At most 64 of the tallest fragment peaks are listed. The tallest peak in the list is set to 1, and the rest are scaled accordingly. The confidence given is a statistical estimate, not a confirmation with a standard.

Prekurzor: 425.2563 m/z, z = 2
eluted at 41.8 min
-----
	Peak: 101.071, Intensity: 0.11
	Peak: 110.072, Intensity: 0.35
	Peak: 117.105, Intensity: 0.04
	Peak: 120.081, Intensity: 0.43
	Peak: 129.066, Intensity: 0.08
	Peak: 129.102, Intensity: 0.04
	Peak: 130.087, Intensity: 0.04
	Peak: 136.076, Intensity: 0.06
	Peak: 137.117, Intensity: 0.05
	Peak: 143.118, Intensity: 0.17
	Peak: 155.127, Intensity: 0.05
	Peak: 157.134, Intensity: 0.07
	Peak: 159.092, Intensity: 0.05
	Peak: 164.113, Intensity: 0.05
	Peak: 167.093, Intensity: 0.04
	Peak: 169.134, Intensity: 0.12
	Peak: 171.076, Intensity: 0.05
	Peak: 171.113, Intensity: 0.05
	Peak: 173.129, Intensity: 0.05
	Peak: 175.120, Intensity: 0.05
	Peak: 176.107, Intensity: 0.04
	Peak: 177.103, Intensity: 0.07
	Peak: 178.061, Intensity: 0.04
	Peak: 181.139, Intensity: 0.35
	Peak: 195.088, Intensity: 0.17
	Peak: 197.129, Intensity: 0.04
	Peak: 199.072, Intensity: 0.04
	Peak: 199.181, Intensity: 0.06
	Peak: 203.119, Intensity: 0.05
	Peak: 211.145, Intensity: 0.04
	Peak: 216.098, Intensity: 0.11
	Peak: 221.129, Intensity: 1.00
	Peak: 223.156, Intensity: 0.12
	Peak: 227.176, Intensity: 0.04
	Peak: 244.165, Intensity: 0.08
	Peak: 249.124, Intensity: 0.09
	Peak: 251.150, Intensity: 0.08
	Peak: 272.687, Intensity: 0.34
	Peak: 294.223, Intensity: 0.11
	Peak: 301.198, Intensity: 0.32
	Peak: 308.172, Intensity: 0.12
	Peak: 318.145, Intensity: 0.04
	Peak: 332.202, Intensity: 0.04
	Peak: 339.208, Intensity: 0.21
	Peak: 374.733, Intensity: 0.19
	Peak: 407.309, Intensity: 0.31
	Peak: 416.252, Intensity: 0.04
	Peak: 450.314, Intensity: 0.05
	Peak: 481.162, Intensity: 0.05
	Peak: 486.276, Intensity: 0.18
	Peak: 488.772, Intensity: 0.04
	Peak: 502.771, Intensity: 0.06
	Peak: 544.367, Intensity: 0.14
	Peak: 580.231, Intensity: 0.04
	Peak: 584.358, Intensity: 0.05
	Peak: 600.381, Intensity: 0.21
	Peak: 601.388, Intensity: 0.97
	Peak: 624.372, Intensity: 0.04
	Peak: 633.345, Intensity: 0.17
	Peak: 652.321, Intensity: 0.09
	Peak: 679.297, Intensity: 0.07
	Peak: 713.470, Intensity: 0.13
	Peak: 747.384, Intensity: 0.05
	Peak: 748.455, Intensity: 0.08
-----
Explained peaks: 221.129 is a(2), 601.388 is y(5), 120.081 is immonium F, 110.072 is immonium H, 181.139 is y(1), 272.687 is y(4)^2, 301.198 is y(5)^2, 407.309 is y(3), 374.733 is y(6)^2, 195.088 is internal-GH, 544.367 is y(4), 308.172 is internal-GHL, 223.156 is internal-HL-CO, 294.223 is y(2), 249.124 is b(2), 251.150 is internal-HL, 748.455 is y(6), 199.181 is internal-LL-CO, 164.113 is y(1)-NH3, 584.358 is y(5)-NH3, 167.093 is internal-GH-CO, 416.252 is prec-H2O^2, 227.176 is internal-LL
ID: TFGHLLR[+6.0201] [99%]
PTMs: a heavy SILAC label on R7; Chemical formula: C33[13C]6H62N12O9; Cleavages seen: 6 of 6; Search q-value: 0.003; Protein: 26S proteasome non-ATPase regulatory subunit 2 (PSMD2, Q13200); Residues: 674-680; Measured neutral mass: 848.498 Da; Order not shown by the fragments: none

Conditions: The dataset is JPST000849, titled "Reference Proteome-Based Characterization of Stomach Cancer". Sample organism: Homo sapiens. Sample details: strain: SNU-1; material: cells; health: stomach cancer; fraction: fraction 7. Digestion was done with trypsin. For these measurements the instrument was Q Exactive and fragmentation was done by HCD.